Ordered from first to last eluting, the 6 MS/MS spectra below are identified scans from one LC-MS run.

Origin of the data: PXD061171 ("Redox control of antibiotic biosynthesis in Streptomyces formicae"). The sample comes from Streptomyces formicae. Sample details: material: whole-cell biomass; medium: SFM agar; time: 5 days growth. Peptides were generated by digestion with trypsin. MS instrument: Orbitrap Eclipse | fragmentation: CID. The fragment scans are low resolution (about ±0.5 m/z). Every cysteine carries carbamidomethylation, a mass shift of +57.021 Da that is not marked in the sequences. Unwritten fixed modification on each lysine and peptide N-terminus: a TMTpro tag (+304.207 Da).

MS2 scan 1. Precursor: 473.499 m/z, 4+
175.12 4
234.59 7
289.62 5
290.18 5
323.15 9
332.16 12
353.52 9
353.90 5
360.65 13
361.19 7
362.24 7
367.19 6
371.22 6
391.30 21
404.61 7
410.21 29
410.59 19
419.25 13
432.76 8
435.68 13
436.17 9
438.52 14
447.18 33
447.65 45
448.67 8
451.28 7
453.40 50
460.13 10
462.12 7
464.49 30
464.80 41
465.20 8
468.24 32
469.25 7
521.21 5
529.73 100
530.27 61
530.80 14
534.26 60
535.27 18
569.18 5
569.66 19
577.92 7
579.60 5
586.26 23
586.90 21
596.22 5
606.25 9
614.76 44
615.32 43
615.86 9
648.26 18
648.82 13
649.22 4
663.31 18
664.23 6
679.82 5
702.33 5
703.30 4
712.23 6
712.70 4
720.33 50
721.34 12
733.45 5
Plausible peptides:
1. GGDEGLTSHHQPPVR (confidence 0.99)
Cleavages seen: 11 of 14
Order not shown by the fragments: G1-G2, T7-S8, P13-V14
Fragment assignments: 175.12 y1, 371.22 y3, 468.24 y4, 234.59 y4(2+), 733.45 y6, 367.19 y6(2+), 435.68 y7(2+), 529.73 y9(2+), 353.52 y9(3+), 586.26 y10(2+), 614.76 y11(2+), 410.21 y11(3+), 453.40 y12(3+), 419.25 b2, 534.26 b3, 663.31 b4, 720.33 b5, 648.26 b10(2+), 451.28 y4-17, 702.33 b5-18, 391.30 a2 or y10(3+), 469.25 y4 M+1, 535.27 b3 M+1, 664.23 b4 M+1, 721.34 b5 M+1

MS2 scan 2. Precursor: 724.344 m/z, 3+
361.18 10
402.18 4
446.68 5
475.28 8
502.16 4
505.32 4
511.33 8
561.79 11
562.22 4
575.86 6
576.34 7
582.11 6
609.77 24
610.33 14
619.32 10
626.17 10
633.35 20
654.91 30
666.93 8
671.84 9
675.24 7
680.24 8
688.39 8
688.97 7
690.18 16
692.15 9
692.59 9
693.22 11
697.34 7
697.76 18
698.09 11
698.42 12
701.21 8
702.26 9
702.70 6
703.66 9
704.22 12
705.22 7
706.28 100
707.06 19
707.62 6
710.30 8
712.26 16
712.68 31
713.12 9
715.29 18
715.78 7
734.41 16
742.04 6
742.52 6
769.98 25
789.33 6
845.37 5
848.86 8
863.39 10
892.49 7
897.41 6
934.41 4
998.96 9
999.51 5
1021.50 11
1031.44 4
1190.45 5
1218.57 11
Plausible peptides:
1. AETGTGAETDAETGTNWR (confidence 0.90)
Cleavages seen: 13 of 17
From protein: Putative methyltransferase (KY5_5399, A0A291QFW8)
Order not shown by the fragments: A1-E2, T3-T5, G6-A7
Fragment assignments: 361.18 y2, 475.28 y3, 576.34 y4, 633.35 y5, 734.41 y6, 863.39 y7, 934.41 y8, 575.86 y10(2+), 704.22 y13(2+), 505.32 b2, 892.49 b7, 1021.50 b8, 561.79 b9(2+), 619.32 b10(2+), 654.91 b11(2+), 769.98 b13(2+), 848.86 b15(2+), 998.96 b17(2+), 845.37 y7-18, 1031.44 y9-18, 610.33 b10-18(2+), 710.30 b12-18(2+), 789.33 b14-18(2+)

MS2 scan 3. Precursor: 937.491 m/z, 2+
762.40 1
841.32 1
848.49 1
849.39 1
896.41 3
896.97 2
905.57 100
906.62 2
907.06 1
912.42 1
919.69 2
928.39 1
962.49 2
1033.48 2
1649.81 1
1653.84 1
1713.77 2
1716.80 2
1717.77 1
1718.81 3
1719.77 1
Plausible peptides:
1. GSGQQSIATTM[Oxidation]AFVR (confidence 0.90)
Cleavages seen: 3 of 14
Order not shown by the fragments: G1-Q5, S6-I7, T9-R15
Fragment assignments: 762.40 b5, 962.49 b7, 1033.48 b8

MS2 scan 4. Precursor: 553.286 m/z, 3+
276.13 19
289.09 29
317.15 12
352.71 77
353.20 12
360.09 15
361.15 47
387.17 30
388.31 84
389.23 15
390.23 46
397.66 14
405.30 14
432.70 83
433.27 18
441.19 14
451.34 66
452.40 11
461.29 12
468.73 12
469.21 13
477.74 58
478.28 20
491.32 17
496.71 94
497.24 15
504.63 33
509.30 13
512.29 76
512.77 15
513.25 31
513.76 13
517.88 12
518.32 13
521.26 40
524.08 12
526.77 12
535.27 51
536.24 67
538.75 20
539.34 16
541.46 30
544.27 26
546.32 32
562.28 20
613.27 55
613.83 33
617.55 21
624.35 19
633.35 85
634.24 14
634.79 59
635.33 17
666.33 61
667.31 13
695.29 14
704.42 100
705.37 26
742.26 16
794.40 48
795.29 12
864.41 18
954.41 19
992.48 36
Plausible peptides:
1. WAAACQLYNTR (confidence 0.99)
Cleavages seen: 9 of 10
From protein: FAD-linked oxidoreductase family (KY5_3818, A0A291QBF2)
Order not shown by the fragments: L7-Y8
Fragment assignments: 276.13 y2, 390.23 y3, 666.33 y5, 794.40 y6, 397.66 y6(2+), 954.41 y7, 477.74 y7(2+), 491.32 b1, 562.28 b2, 633.35 b3, 704.42 b4, 864.41 b5, 432.70 b5(2+), 992.48 b6, 496.71 b6(2+), 634.79 b8(2+), 742.26 b10(2+), 544.27 b2-18 or b7-18(2+), 634.24 b3 M+1, 667.31 y5 M+1, 705.37 b4 M+1, 795.29 y6 M+1

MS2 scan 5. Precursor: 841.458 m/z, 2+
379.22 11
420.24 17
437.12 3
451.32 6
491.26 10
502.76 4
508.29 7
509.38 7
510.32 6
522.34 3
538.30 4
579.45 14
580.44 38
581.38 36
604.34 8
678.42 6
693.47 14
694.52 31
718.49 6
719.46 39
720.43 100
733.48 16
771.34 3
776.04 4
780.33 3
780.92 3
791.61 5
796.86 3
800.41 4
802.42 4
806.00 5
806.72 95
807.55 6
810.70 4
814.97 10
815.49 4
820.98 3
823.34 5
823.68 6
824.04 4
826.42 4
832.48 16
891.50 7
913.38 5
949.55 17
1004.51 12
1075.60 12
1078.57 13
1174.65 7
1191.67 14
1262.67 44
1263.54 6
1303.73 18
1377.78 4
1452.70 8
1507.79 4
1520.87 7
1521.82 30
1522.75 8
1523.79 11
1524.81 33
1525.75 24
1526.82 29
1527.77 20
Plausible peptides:
1. DALESALAVEGFR (confidence 0.99)
Cleavages seen: 10 of 12
From protein: Putative transcriptional regulator, TetR family (KY5_6647c, A0A291QJP8)
Order not shown by the fragments: S5-A6, G11-F12
Fragment assignments: 379.22 y3, 508.29 y4, 678.42 y6, 949.55 y9, 1078.57 y10, 1191.67 y11, 1262.67 y12, 420.24 b1, 491.26 b2, 604.34 b3, 733.48 b4, 891.50 b6, 1004.51 b7, 1075.60 b8, 1303.73 b10, 1507.79 b12, 802.42 b5-18, 832.48 precursor-18(2+), 1263.54 y12 M+1

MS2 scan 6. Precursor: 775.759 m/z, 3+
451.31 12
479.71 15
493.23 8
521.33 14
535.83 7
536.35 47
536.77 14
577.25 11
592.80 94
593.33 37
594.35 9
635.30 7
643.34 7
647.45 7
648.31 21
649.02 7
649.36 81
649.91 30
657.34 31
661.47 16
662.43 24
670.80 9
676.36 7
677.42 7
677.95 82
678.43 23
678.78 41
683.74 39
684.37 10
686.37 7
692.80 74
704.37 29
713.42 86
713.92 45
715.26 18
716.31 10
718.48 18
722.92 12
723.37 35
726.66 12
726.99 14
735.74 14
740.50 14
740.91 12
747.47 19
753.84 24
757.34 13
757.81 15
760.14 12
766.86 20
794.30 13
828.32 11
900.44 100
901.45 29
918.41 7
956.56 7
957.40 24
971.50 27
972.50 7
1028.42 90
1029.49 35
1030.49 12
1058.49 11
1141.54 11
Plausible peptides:
1. DPAGEALLLLGAPDVVDEAR (confidence 0.90)
Cleavages seen: 7 of 19
From protein: Putative secreted protein (KY5_5704c, A0A291QGI9)
Order not shown by the fragments: D1-A6, P13-V16, D17-R20
Fragment assignments: 900.44 y8, 971.50 y9, 1028.42 y10, 1141.54 y11, 684.37 y13(2+), 740.91 y14(2+), 649.36 b10(2+), 677.95 b11(2+), 713.42 b12(2+), 918.41 b16(2+), 901.45 y8 M+1, 972.50 y9 M+1, 1029.49 y10 M+1